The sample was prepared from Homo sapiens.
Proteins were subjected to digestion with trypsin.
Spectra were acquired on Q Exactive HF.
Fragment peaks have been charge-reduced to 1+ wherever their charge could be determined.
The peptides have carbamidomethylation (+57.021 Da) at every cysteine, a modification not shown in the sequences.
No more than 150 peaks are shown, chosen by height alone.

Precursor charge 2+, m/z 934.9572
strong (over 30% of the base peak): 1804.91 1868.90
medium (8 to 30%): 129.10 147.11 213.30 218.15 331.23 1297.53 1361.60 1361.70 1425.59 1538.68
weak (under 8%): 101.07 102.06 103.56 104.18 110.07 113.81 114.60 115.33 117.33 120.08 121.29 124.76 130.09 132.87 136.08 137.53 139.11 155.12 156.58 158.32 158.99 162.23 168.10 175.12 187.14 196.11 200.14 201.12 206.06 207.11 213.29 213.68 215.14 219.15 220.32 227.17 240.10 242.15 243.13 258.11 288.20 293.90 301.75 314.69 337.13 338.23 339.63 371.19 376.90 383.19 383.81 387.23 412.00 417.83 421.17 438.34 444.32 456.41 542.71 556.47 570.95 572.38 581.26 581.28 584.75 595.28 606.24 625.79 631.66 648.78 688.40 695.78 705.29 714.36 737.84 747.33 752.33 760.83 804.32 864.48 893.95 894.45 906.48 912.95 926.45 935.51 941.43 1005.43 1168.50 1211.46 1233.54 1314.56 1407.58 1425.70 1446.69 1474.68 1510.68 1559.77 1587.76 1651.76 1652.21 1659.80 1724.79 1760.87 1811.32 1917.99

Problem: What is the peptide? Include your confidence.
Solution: TLNDM(+15.99)RQ(+0.98)EYEQLIAK 0.95

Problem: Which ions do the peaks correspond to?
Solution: 147.11 = y1, 218.15 = y2, 331.23 = y3, 444.32 = y4, 572.38 = y5, 864.48 = y7, 1425.70 = y11, 215.14 = b2, 1005.43 = b8, 1168.50 = b9, 584.75 = b9++, 1297.53 = b10, 1425.59 = b11, 1538.68 = b12, 1651.76 = b13, 129.10 = y1-H2O, 130.09 = y1-NH3, 200.14 = y2-H2O, 201.12 = y2-NH3, 1361.70 = y11-CH4SO, 941.43 = b8-CH4SO, 1233.54 = b10-CH4SO, 1361.60 = b11-CH4SO, 1407.58 = b11-H2O, 1474.68 = b12-CH4SO, 760.83 = b12-H2O++, 1587.76 = b13-CH4SO, 187.14 = a2, 1510.68 = a12, 926.45 = precursor-NH3++, 1868.90 = precursor, 371.19 = int(EQL), 421.17 = int(YEQ), 101.07 = Imm-Q, 102.06 = Imm-E, 136.08 = Imm-Y, 219.15 = y2 13C

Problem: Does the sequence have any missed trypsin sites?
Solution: 1 missed: after R6.

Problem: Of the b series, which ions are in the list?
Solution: b2, b8, b9, b10, b11, b12 and b13.